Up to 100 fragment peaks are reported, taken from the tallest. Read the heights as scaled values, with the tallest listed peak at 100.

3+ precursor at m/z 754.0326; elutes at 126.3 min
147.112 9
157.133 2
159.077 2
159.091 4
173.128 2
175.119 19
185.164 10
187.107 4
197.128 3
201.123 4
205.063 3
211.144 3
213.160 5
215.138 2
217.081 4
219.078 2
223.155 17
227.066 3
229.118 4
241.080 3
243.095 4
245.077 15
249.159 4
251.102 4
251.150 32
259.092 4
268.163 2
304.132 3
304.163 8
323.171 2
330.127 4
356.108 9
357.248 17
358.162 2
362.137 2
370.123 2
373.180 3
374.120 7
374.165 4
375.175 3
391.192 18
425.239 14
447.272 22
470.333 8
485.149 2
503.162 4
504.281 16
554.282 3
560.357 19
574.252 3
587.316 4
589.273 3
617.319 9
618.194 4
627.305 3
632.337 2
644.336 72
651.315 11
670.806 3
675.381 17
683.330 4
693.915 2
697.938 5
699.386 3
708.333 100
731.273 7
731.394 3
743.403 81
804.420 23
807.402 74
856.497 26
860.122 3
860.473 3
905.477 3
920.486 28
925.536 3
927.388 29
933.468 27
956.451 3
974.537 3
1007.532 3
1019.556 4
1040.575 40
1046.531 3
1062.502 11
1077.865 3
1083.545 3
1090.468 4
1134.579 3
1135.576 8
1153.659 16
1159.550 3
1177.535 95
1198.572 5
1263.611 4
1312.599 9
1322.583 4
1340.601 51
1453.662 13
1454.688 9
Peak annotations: 175.119 y1 | 304.163 y2 | 391.192 y3 | 504.281 y4 | 651.315 y5 | 708.333 y6 | 807.402 y7 | 920.486 y8 | 1083.545 y9 | 1198.572 y10 | 251.150 b2 | 447.272 b4 | 560.357 b5 | 675.381 b6 | 804.420 b7 | 933.468 b8 | 1062.502 b9 | 1177.535 b10 | 589.273 b10^2 | 1340.601 b11 | 670.806 b11^2 | 1453.662 b12 | 373.180 y3-H2O | 374.165 y3-NH3 | 587.316 y5-CH4SO | 644.336 y6-CH4SO | 743.403 y7-CH4SO | 1019.556 y9-CH4SO | 1134.579 y10-CH4SO | 215.138 b4-H2O^2 | 1322.583 b11-H2O | 223.155 a2 | 905.477 a8 | 1312.599 a11 | 173.128 internal LS-CO | 185.164 internal VL-CO | 197.128 internal PV | 201.123 internal LS | 205.063 internal GM[+15.9949] | 211.144 internal LP | 213.160 internal VL | 217.081 internal SE | 227.066 internal DE-H2O | 229.118 internal LD | 241.080 internal EE-H2O | 245.077 internal DE | 259.092 internal EE | 304.132 internal VGM[+15.9949] | 356.108 internal DEE-H2O | 358.162 internal LDE | 374.120 internal DEE | 425.239 internal PVLD | 503.162 internal DEEE | 554.282 internal PVLDE
ID: HLPVLDEEEDYIVGM[+15.9949]LSER (confident, 99%)
Modified residues: oxidation on M15 | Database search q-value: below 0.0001 | Protein: CBS domain-containing protein (Bd3203, Q6MIF6) | Residues: 36-54 | Order taken from the database: H1-L2, P3-V4

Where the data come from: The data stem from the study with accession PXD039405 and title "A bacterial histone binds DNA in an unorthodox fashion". Conditions of this sample: organism: Bdellovibrio bacteriovorus; material: cells; extract: whole cell extract; method: Q Exactive, HCD, 120 min gradient. Protein digestion was performed with trypsin. Fragmentation method: HCD.